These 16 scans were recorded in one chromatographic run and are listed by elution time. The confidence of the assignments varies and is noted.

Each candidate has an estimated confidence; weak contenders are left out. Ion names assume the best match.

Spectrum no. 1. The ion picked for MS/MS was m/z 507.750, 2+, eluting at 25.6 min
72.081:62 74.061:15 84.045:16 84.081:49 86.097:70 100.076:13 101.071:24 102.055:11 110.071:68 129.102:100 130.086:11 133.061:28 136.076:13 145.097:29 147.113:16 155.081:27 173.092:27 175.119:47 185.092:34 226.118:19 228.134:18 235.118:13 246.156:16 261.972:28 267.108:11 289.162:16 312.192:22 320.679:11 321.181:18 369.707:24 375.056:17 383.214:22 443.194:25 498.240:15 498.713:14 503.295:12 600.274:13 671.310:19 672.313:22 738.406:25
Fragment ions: no assignments
Rank 1: unidentified
Precursor neutral mass: 1013.485 Da

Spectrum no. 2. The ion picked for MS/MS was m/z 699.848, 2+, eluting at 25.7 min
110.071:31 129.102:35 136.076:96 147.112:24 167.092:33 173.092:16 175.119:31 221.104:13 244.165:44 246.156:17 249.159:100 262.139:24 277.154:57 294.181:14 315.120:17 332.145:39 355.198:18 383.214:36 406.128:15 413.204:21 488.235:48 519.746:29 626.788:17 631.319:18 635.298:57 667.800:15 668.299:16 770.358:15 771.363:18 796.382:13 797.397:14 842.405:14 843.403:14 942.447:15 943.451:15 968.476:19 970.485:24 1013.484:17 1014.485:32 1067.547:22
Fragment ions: [(147.112, "y1"), (262.139, "y2"), (968.476, "y8"), (1067.547, "y9"), (631.319, "y10++"), (332.145, "b2"), (796.382, "b6"), (519.746, "b8++"), (626.788, "b10++"), (129.102, "y1-H2O"), (413.204, "b3-H2O"), (110.071, "immonium H")]
Rank 1: HH[+57.0215]VLHDQNVDK (prob. 0.65) / H[+57.0215]HVLHDQNVDK (prob. 0.10) / anything else (prob. 0.25)
The doubt is over which residue is modified.
Precursor neutral mass: 1397.681 Da

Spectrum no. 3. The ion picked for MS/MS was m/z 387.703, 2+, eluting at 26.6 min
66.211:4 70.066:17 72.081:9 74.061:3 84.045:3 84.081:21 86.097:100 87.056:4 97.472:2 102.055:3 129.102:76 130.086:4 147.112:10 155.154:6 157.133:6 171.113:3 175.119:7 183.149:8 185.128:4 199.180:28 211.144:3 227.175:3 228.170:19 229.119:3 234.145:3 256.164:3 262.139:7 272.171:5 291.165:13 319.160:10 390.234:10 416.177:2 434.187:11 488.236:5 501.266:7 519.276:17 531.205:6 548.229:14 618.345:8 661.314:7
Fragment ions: [(147.112, "y1"), (262.139, "y2"), (319.160, "y3"), (434.187, "y4"), (548.229, "y5"), (661.314, "y6"), (227.175, "b2"), (129.102, "y1-H2O"), (130.086, "y1-NH3"), (416.177, "y4-H2O"), (531.205, "y5-NH3"), (199.180, "a2"), (84.081, "immonium K-NH3"), (86.097, "immonium L/I"), (87.056, "immonium N")]
Rank 1: LLNN[+0.9840]GDK (prob. 0.98)
Mods: deamidation on N4
Chemical formula: C32H55N9O13
Protein: NADH dehydrogenase [ubiquinone] iron-sulfur protein 8, mitochondrial (Ndufs8, Q8K3J1)
Precursor neutral mass: 773.391 Da
Order not fixed by the main ion series: none

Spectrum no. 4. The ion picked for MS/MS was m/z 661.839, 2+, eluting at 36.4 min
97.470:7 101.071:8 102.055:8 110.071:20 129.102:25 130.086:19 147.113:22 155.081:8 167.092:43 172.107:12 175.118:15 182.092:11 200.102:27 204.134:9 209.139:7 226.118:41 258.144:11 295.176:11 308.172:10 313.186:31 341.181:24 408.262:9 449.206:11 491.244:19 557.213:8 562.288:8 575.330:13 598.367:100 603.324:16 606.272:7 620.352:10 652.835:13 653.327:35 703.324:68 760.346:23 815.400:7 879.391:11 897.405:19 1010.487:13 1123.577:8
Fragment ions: [(147.113, "y1"), (491.244, "y4"), (606.272, "y5"), (703.324, "y6"), (897.405, "y7"), (449.206, "y7++"), (1010.487, "y8"), (1123.577, "y9"), (562.288, "y9++"), (200.102, "b2"), (313.186, "b3"), (620.352, "b5"), (129.102, "y1-H2O"), (130.086, "y1-NH3"), (258.144, "y2-H2O"), (879.391, "y7-H2O"), (182.092, "b2-H2O"), (295.176, "b3-H2O"), (408.262, "b4-H2O"), (603.324, "b5-NH3"), (815.400, "b7-NH3"), (101.071, "a1"), (172.107, "a2"), (652.835, "prec-H2O++"), (653.327, "prec-NH3++"), (308.172, "internal-LH[+57.0215]"), (102.055, "immonium E"), (110.071, "immonium H")]
Rank 1: QAILH[+57.0215]PDTNEK (prob. 0.90)
Mods: carbamidomethylation on H5
Chemical formula: C56H91N17O20
Protein: Sideroflexin-5 (Sfxn5, Q925N0)
Precursor neutral mass: 1321.663 Da
Order not fixed by the main ion series: Q1-A2, T8-E10

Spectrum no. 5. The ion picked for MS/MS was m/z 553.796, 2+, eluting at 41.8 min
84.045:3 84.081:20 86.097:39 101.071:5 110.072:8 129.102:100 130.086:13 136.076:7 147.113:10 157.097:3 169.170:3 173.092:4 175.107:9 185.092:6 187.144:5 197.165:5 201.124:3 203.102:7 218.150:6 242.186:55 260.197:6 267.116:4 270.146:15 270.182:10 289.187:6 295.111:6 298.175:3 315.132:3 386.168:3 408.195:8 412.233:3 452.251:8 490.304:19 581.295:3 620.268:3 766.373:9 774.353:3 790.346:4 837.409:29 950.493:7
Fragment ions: [(147.113, "y1"), (218.150, "y2"), (289.187, "y3"), (452.251, "y4"), (581.295, "y5"), (766.373, "y7"), (837.409, "y8"), (950.493, "y9"), (157.097, "b1"), (270.182, "b2"), (130.086, "y1-NH3"), (201.124, "y2-NH3"), (129.102, "a1"), (242.186, "a2"), (315.132, "internal-GQE"), (386.168, "internal-AGQE"), (84.045, "immonium E-H2O"), (84.081, "immonium K-NH3"), (86.097, "immonium L/I"), (101.071, "immonium Q"), (136.076, "immonium Y")]
Rank 1: [+57.0215]-VLAGQEYAAK (prob. 0.90)
Mods: carbamidomethylation on the N-terminus
Chemical formula: C49H79N13O16
Protein: Calcium/calmodulin-dependent protein kinase type II subunit alpha (Camk2a, P11798)
Precursor neutral mass: 1105.577 Da
Order not fixed by the main ion series: G4-Q5

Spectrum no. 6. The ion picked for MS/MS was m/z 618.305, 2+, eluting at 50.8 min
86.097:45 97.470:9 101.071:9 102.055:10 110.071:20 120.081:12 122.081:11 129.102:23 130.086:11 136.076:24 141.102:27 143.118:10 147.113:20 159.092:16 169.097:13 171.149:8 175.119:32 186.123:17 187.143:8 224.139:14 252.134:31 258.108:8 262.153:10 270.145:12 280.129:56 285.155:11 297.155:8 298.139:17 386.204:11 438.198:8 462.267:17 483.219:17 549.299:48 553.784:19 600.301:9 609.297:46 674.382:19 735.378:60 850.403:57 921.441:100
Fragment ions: [(175.119, "y1"), (262.153, "y2"), (462.267, "y4"), (549.299, "y5"), (735.378, "y6"), (850.403, "y7"), (921.441, "y8"), (553.784, "y9++"), (386.204, "b3"), (297.155, "b2-H2O"), (298.139, "b2-NH3"), (483.219, "b4-H2O"), (102.055, "a1"), (609.297, "prec-H2O++"), (86.097, "immonium L/I"), (159.092, "immonium W")]
Rank 1: EK[+57.0215]ADWSSLSR (prob. 0.60) / [+57.0215]-EKADWSSLSR (prob. 0.10) / anything else (prob. 0.30)
The doubt is over which residue is modified.
Precursor neutral mass: 1234.595 Da

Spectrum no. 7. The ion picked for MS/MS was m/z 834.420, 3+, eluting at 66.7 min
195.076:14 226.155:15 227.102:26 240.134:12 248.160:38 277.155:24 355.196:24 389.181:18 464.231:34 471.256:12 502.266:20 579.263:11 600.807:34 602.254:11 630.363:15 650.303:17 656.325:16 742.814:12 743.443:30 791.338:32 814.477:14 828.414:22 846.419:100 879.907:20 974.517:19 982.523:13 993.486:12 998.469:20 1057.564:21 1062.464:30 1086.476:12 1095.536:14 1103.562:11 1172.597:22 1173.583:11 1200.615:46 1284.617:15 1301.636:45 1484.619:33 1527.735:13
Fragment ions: [(248.160, "y2"), (464.231, "y4"), (579.263, "y5"), (650.303, "y6"), (846.419, "y8"), (974.517, "y9"), (1103.562, "y10"), (1200.615, "y11"), (600.807, "y11++"), (879.907, "y16++"), (226.155, "b2"), (630.363, "b5"), (743.443, "b6"), (814.477, "b7"), (1057.564, "b9"), (1172.597, "b10"), (1301.636, "b11"), (1527.735, "b13"), (828.414, "b14++"), (656.325, "y12-H2O++"), (1284.617, "b11-NH3"), (227.102, "internal-EP"), (355.196, "internal-PEK"), (389.181, "internal-PYQ"), (502.266, "internal-PYQL")]
Rank 1: KPYQLIAQDN[+0.9840]EPEKPVADSETK (prob. 0.95)
Mods: deamidation on N10
Chemical formula: C109H173N27O40
Protein: Excitatory amino acid transporter 1 (Slc1a3, P56564)
Precursor neutral mass: 2500.238 Da
Order not fixed by the main ion series: K1-P2, Y3-L5, Q8-D9, P15-V16, S19-E20, T21-K22

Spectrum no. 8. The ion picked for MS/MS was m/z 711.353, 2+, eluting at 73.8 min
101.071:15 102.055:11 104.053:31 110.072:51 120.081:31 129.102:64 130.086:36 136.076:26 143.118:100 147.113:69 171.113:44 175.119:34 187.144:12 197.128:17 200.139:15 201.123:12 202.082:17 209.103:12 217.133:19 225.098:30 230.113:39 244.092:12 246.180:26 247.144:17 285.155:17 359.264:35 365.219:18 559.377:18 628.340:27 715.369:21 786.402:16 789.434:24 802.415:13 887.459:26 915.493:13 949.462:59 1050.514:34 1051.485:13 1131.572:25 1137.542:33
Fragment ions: [(147.113, "y1"), (246.180, "y2"), (359.264, "y3"), (559.377, "y5"), (789.434, "y7"), (949.462, "y8"), (1050.514, "y9"), (1137.542, "y10"), (171.113, "b2"), (285.155, "b3"), (129.102, "y1-H2O"), (130.086, "y1-NH3"), (143.118, "a2"), (201.123, "internal-SI"), (202.082, "internal-NS")]
Rank 1: GLNSTC[+57.0215]DDSILVK (prob. 0.99)
Mods: carbamidomethylation on C6
Chemical formula: C58H100N16O23S
Protein: Hexokinase-1 (Hk1, P17710)
Precursor neutral mass: 1420.691 Da
Order not fixed by the main ion series: G1-L2, S9-I10

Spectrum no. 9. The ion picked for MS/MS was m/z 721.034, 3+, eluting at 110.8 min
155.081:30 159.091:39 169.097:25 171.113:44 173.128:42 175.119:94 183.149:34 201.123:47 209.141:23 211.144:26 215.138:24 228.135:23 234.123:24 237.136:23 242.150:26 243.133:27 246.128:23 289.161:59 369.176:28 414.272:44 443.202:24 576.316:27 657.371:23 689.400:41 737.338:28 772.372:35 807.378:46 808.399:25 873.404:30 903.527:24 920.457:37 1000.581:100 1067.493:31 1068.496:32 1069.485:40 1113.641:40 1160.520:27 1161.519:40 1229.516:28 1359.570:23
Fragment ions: [(175.119, "y1"), (576.316, "y5"), (689.400, "y6"), (903.527, "y8"), (1000.581, "y9"), (443.202, "b8++"), (1161.519, "b10"), (246.128, "b4-H2O++")]
Rank 1: RHQSGGN[+0.9840]FFEPTLLSNVTR (prob. 0.15) / RHQSGGNFFEPTLLSNVTR via the M+1 peak (prob. 0.15) / RHQ[+0.9840]SGGNFFEPTLLSNVTR (prob. 0.10) / anything else (prob. 0.60)
Precursor neutral mass: 2160.080 Da

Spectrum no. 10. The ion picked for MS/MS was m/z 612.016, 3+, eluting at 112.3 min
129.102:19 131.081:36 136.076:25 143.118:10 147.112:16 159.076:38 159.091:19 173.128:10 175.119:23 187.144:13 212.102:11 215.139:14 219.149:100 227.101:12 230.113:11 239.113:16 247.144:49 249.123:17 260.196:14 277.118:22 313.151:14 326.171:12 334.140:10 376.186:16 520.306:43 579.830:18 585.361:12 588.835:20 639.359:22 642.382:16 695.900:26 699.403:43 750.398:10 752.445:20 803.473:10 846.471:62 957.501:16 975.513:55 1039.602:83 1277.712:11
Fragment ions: [(175.119, "y1"), (1039.602, "y8"), (520.306, "y8++"), (588.835, "y9++"), (1277.712, "y10"), (639.359, "y10++"), (695.900, "y11++"), (752.445, "y12++"), (159.076, "b2"), (230.113, "b3"), (579.830, "y9-H2O++"), (212.102, "b3-H2O"), (313.151, "b4-H2O"), (131.081, "a2")]
Rank 1: SAATLITHPFH[+57.0215]VITLR (prob. 0.65) / anything else (prob. 0.35)
Precursor neutral mass: 1833.026 Da

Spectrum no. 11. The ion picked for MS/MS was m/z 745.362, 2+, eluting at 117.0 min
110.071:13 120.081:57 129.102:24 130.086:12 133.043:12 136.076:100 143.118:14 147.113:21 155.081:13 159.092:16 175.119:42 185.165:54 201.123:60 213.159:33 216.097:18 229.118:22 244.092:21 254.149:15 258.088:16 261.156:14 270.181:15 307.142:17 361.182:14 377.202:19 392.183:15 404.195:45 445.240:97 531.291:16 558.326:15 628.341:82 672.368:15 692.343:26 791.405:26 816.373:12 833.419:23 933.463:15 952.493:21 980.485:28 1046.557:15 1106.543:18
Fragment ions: [(147.113, "y1"), (377.202, "y3"), (933.463, "y7"), (1046.557, "y8"), (129.102, "y1-H2O"), (130.086, "y1-NH3"), (159.092, "immonium W")]
Rank 1: EANELQ[+0.9840]QWITEK (prob. 0.40) / EANELQQ[+0.9840]WITEK (prob. 0.20) / anything else (prob. 0.40)
The doubt is over which residue is modified.
Precursor neutral mass: 1488.709 Da

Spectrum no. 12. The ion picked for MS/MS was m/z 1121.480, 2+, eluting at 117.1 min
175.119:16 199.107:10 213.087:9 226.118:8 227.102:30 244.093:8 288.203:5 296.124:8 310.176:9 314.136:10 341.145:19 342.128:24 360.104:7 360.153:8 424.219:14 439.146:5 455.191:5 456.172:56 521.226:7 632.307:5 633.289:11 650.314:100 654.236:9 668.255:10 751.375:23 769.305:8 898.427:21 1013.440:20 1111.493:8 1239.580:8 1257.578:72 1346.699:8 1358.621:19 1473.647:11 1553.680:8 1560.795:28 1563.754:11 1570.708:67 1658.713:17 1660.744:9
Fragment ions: [(310.176, "y2"), (424.219, "y3"), (650.314, "y5"), (751.375, "y6"), (898.427, "y7"), (1013.440, "y8"), (1257.578, "y10"), (1358.621, "y11"), (1473.647, "y12"), (1570.708, "y13"), (314.136, "b3"), (769.305, "b7"), (632.307, "y5-H2O"), (633.289, "y5-NH3"), (1239.580, "y10-H2O"), (1553.680, "y13-NH3"), (296.124, "b3-H2O"), (654.236, "b6-H2O"), (199.107, "internal-TP"), (213.087, "internal-N[+0.9840]P"), (227.102, "internal-PE"), (244.093, "internal-EN"), (341.145, "internal-PEN"), (360.153, "internal-PFD"), (456.172, "internal-PENN[+0.9840]"), (668.255, "internal-PENN[+0.9840]PD")]
Rank 1: DTPENN[+0.9840]PDTPFDFTPENYK (prob. 0.35) / DTPEN[+0.9840]NPDTPFDFTPENYK (prob. 0.35) / DTPENNPDTPFDFTPENYK via the M+1 peak (prob. 0.25)
Protein: NADH dehydrogenase [ubiquinone] flavoprotein 2, mitochondrial (Ndufv2, Q9D6J6)
Precursor neutral mass: 2240.945 Da

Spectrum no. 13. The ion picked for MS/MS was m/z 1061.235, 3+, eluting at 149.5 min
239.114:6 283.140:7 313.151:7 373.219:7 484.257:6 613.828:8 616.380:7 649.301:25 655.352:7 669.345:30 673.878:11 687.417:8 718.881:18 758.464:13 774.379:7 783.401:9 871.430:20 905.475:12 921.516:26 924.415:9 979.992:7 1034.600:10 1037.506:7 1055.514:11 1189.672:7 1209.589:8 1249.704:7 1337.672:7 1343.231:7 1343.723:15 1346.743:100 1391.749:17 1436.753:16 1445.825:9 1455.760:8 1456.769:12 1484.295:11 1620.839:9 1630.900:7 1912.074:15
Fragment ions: [(616.380, "y5"), (687.417, "y6"), (758.464, "y7"), (921.516, "y8"), (1034.600, "y9"), (1249.704, "y11"), (1346.743, "y12"), (673.878, "y12++"), (1445.825, "y13"), (1630.900, "y15"), (1912.074, "y18"), (1343.231, "y25++"), (1391.749, "y26++"), (313.151, "internal-PSQ"), (1343.723, "y25++ M+1")]
Rank 1: TLPSPPPEEAHLPLAGQVPSQLYAASLLQR via the M+1 peak (prob. 0.65) / anything else (prob. 0.35)
Precursor neutral mass: 3180.683 Da (M+1 peak)

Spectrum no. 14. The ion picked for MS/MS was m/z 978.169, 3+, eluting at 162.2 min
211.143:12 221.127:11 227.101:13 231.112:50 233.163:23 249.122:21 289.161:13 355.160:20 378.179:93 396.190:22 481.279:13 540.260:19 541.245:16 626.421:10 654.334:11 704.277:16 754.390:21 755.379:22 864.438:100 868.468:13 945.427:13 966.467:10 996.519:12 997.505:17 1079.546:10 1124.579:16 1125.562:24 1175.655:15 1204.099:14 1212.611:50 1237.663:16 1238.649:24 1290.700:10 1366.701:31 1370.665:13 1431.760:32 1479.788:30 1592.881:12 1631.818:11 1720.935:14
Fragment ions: [(289.161, "y2"), (541.245, "y4"), (654.334, "y5"), (755.379, "y6"), (868.468, "y7"), (997.505, "y8"), (1125.562, "y9"), (1238.649, "y10"), (1366.701, "y11"), (1479.788, "y12"), (1592.881, "y13"), (1720.935, "y14"), (1212.611, "y20++"), (249.122, "b2"), (396.190, "b3"), (1204.099, "y20-NH3++"), (231.112, "b2-H2O"), (378.179, "b3-H2O"), (221.127, "a2"), (211.143, "internal-IP"), (227.101, "internal-PE"), (355.160, "internal-PEQ")]
Rank 1: FTFIPEQSFDQLLQLQEITLHN[+0.9840]NR (prob. 0.95)
Mods: deamidation on N22
Chemical formula: C133H202N34O41
Protein: Oligodendrocyte-myelin glycoprotein (Omg, Q63912)
Precursor neutral mass: 2931.485 Da
Order not fixed by the main ion series: F1-T2, P5-D10, H21-N22, N23-R24

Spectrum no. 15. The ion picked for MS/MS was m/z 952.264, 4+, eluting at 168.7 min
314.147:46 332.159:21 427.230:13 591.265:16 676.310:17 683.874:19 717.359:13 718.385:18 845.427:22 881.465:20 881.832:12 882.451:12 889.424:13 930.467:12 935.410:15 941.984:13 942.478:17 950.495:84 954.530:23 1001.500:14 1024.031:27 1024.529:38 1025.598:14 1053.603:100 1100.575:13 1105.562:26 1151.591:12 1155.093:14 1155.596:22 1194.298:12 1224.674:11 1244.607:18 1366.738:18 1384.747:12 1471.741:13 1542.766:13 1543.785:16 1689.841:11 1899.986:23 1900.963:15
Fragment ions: no assignments
Rank 1: no reliable match
Precursor neutral mass: 3805.027 Da

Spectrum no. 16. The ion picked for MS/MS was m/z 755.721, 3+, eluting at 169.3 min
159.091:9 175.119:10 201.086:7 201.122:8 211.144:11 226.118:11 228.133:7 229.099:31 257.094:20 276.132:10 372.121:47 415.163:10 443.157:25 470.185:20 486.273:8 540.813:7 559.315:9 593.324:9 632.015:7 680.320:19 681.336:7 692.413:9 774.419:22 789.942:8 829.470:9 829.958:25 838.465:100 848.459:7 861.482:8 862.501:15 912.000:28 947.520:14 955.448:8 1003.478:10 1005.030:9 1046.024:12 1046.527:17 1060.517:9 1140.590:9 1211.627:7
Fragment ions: [(593.324, "y5"), (862.501, "y8"), (1140.590, "y10"), (1211.627, "y11"), (470.185, "b4"), (680.320, "b6"), (955.448, "b8")]
Rank 1: [+57.0215]-DPEAPIFQVADYGIVADLFK (prob. 0.35) / anything else (prob. 0.65)
Precursor neutral mass: 2264.141 Da

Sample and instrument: Origin (species): Mus musculus. The sample: genotype: wild type. The peptides come from proteins digested with trypsin. Mass spectrometer: Q Exactive Plus. Fragmentation method: HCD.